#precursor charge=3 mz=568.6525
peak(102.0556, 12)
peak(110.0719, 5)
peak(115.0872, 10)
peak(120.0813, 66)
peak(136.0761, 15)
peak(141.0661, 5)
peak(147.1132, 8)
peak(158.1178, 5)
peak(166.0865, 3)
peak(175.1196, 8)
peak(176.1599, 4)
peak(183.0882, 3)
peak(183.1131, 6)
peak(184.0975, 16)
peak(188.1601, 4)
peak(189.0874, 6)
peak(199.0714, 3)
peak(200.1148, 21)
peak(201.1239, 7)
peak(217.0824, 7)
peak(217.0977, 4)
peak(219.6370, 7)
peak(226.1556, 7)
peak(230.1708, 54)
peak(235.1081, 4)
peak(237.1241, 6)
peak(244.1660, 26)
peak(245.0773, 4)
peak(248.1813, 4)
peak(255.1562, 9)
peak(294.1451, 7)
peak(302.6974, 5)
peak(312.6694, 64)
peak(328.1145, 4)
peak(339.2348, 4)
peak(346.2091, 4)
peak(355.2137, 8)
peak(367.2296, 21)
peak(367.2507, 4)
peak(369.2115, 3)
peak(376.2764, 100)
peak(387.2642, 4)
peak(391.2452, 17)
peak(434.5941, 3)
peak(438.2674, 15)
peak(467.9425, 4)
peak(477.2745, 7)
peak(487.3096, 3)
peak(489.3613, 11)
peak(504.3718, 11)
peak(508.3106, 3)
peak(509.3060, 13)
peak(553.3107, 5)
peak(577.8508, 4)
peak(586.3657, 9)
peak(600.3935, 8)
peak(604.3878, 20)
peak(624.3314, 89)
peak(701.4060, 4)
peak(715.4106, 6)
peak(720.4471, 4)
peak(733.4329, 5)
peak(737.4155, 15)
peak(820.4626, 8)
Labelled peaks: 376.2764 -> y1 +K(tmt), 604.3878 -> y2 +K(succ), 302.6974 -> y2^2, 733.4329 -> y3 +E, 820.4626 -> y4 +S, 367.2296 -> b1 +(tmt)-H, 438.2674 -> b2 +A, 219.6370 -> b2^2, 509.3060 -> b3 +A, 255.1562 -> b3^2, 624.3314 -> b4 +D, 312.6694 -> b4^2, 737.4155 -> b5 +I, 369.2115 -> b5^2, 339.2348 -> a1, 189.0874 -> int(SE-CO), 199.0714 -> int(SE-H2O), 217.0824 -> int(SE), 217.0977 -> int(FS-H2O), 235.1081 -> int(FS), 102.0556 -> immonium E, 110.0719 -> immonium H, 120.0813 -> immonium F, 230.1708 -> cleaved tag
Match: (tmt)-HAADIFSEK(succ)K(tmt) [90%]
Monoisotopic mass: 1702.9296 Da | Matched intensity: 65% | Bond coverage: 9 of 9 | Protein: Nebulin (Neb, A0A571BF58) | Position in protein: 4861-4870 | Organism: Mus musculus

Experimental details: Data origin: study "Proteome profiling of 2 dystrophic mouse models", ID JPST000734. Taxon: Mus musculus. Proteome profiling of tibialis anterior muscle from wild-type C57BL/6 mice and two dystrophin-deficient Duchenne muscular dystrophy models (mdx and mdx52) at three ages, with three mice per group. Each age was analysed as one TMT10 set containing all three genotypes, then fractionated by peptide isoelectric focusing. Sample conditions: strain: C57BL/6 background; material: tibialis anterior muscle; health: mixed: healthy and Duchenne muscular dystrophy models; time: 80 weeks of age; multiplexed genotypes: wild type, mdx, mdx52 (3 mice each); fraction: IEF fraction 66. For digestion, trypsin was used. MS instrument: Q Exactive | fragmentation: HCD.